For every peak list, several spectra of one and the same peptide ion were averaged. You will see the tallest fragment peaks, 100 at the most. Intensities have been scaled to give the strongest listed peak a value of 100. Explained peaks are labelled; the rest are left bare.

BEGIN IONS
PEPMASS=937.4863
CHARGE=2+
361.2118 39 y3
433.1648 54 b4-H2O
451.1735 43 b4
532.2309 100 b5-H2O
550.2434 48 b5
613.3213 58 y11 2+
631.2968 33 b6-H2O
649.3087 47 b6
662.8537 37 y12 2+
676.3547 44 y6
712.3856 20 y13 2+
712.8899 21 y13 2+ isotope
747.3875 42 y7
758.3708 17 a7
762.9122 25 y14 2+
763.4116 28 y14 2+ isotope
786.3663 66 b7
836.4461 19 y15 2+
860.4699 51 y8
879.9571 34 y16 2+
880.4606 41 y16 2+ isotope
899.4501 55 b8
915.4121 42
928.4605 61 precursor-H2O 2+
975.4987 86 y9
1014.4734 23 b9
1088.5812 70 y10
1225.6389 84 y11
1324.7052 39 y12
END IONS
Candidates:
1) DSFTVVHLDLASLDSVR, probability 0.99
Mods: none
Molecular formula: C82H132N22O28
Monoisotopic mass: 1872.9581 Da
Matched intensity: 97%

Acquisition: Source organism: Zea mays. The fragmentation method was CID.